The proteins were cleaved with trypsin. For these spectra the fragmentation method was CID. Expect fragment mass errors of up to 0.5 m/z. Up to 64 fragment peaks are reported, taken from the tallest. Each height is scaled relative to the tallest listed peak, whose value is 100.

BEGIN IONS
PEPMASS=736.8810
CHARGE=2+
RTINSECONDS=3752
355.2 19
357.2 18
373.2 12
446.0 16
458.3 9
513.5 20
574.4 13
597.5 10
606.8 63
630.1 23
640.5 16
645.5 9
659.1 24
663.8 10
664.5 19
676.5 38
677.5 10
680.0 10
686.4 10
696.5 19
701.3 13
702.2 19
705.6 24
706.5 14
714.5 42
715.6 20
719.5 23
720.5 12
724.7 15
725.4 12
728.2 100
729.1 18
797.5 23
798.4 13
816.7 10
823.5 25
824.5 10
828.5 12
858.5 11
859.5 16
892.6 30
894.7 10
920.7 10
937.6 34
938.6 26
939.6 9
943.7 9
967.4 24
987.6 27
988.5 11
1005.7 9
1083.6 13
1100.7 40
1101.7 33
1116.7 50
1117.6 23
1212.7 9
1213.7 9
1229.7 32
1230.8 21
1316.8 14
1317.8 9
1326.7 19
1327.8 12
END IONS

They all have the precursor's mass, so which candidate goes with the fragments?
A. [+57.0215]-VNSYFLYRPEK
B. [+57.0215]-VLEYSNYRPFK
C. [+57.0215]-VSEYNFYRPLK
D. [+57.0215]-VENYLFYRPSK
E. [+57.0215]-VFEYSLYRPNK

Choose C, [+57.0215]-VSEYNFYRPLK. Looking at matched b and y ions, we get 6 for A, 6 for B, 16 for C, 7 for D and 7 for E.

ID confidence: strong
Fragment matches: y3+ (357.2), y4+ (513.5), y5+ (676.5), y6+ (823.5), y7+ (937.6), y8+ (1100.7), y9+ (1229.7), y10+ (1316.8), y10++ (659.1), b3+ (373.2), b6+ (797.5), b8+ (1116.7), b9+ (1213.7), b10+ (1326.7), y9-NH3+ (1212.7), b3-H2O+ (355.2), precursor-H2O++ (728.2), y5+ M+1 (677.5), b6+ M+1 (798.4), y6+ M+1 (824.5), y7+ M+1 (938.6), y8+ M+1 (1101.7), b8+ M+1 (1117.6), y9+ M+1 (1230.8), y10+ M+1 (1317.8), b10+ M+1 (1327.8)